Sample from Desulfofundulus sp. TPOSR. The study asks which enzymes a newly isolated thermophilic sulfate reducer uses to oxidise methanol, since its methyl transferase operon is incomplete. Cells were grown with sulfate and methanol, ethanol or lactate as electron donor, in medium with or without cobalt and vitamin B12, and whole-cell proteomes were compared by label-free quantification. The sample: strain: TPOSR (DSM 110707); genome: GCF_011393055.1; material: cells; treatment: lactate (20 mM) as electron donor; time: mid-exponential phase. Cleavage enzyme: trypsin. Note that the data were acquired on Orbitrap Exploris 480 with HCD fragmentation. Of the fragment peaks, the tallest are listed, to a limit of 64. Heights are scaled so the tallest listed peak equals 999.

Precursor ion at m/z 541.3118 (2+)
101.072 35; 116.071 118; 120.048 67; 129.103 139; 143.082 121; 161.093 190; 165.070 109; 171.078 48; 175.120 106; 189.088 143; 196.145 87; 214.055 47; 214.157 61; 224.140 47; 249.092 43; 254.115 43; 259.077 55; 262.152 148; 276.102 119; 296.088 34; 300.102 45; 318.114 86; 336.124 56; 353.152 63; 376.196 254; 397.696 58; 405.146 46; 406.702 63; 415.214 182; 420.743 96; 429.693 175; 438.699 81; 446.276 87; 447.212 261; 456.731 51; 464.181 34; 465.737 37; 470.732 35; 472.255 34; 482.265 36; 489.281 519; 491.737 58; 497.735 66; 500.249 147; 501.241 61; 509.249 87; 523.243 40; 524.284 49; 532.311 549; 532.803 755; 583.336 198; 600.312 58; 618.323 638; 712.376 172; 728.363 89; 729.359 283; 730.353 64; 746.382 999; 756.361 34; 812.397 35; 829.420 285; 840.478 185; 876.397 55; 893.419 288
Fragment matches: y1 = 175.120, y4 = 446.276, y5 = 583.336, y6 = 712.376, y7 = 840.478, y7²⁺ = 420.743, b2-H2O = 224.140, b4-NH3 = 482.265, a1 = 101.072, a2 = 214.157, precursor-H2O²⁺ = 532.311, precursor-NH3²⁺ = 532.803
Rank 1: QLKEHGLTR
Confidence in the match: 0.99
Modified residues: none
Calculated monoisotopic mass: 1080.6040 Da
Precursor mass error: +4.7 ppm
Cleavages seen: 5 of 8
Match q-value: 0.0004